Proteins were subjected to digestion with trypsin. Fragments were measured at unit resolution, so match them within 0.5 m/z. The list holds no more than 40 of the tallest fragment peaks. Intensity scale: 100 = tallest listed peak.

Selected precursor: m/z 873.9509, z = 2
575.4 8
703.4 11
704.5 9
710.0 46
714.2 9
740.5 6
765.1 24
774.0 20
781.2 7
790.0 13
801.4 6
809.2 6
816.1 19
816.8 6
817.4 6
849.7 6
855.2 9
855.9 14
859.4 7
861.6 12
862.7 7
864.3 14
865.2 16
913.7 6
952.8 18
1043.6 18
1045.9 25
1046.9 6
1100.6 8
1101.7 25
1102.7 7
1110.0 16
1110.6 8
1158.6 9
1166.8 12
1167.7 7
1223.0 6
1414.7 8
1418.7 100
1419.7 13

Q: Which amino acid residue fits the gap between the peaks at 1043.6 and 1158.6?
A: Between the peaks lies a gap of 115.0, matching aspartate (D), for which the residue mass is 115.0.

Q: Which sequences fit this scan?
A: ISQPYDNILQELGEK 99%

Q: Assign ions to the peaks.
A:
575.4 → y5
703.4 → y6 +Q
1043.6 → y9 +NIL
1158.6 → y10 +D
1418.7 → y12 +PY
710.0 → y12^2
774.0 → y13^2 +Q
817.4 → y14^2 +S
1414.7 → b12
765.1 → y13-18^2
801.4 → b7-17
913.7 → b8-18
865.2 → precursor-18^2
1419.7 → y12 M+1

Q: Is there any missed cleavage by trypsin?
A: The peptide contains none.

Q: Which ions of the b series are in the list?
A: b12.

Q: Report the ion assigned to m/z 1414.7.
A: m/z 1414.7: b12, the first 12 residues (ISQPYDNILQEL), charge 1+.

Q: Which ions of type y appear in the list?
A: y5, y6, y9, y10, y12, y13 and y14.